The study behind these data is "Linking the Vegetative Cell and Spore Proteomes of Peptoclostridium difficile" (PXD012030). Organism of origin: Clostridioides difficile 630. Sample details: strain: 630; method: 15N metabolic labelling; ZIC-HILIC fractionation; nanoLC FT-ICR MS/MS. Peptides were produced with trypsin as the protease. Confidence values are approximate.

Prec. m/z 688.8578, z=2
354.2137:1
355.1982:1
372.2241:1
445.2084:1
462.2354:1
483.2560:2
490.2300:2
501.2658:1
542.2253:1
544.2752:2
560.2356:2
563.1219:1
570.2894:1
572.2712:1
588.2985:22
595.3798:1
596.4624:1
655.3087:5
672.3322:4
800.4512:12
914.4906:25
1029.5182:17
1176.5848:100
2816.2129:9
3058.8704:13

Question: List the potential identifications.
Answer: TVFDNLVSEQPK [0.99]

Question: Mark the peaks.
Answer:
354.2137 → y3-H2O+
355.1982 → y3-NH3+
372.2241 → y3+
445.2084 → b4-H2O+
483.2560 → y4-H2O+
490.2300 → internal-FDNL
501.2658 → y4+
560.2356 → b5-NH3+
570.2894 → y5-H2O+
588.2985 → y5+
672.3322 → b6-H2O+
800.4512 → y7+
914.4906 → y8+
1029.5182 → y9+
1176.5848 → y10+

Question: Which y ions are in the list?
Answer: y3, y4, y5, y7, y8, y9 and y10.

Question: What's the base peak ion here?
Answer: For m/z 1176.5848, the assignment is y10+: the last 10 residues (FDNLVSEQPK), charge 1+.

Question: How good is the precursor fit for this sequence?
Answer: That is an error of +2.0 ppm, since the calculated m/z is 688.8564.

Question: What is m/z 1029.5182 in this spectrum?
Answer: The ion observed at m/z 1029.5182 is y9+. It represents the last 9 residues (DNLVSEQPK), charge 1+.